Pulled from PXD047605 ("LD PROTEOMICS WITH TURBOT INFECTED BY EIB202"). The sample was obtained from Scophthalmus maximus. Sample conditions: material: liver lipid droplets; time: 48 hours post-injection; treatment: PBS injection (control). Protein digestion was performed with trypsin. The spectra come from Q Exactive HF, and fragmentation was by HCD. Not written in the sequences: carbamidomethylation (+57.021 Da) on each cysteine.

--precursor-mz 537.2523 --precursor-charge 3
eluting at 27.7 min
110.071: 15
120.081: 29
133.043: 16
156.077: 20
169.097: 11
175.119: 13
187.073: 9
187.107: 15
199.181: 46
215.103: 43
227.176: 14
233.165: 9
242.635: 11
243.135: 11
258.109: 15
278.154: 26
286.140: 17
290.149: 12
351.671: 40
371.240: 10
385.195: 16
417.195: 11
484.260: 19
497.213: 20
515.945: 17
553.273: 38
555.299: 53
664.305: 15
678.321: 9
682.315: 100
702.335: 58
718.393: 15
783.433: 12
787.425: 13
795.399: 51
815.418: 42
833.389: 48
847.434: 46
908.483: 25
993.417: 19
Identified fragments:
156.077  y1 +H
833.389  y7
417.195  y7++
993.417  y8 +C
497.213  y8++
215.103  b2 +VD
286.140  b3 +A
187.107  a2
258.109  internal DAA
290.149  internal AAF
678.321  internal PNEHTV
110.071  immonium H
120.081  immonium F
133.043  immonium C(cam)
First choice: VDAAFLCPNEHTVH
Probability: 0.85
Calculated mass: 1608.7355 Da
Precursor error: -0.3 ppm
Matched intensity: 29%
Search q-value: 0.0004
Cleavage: one end was not made by the enzyme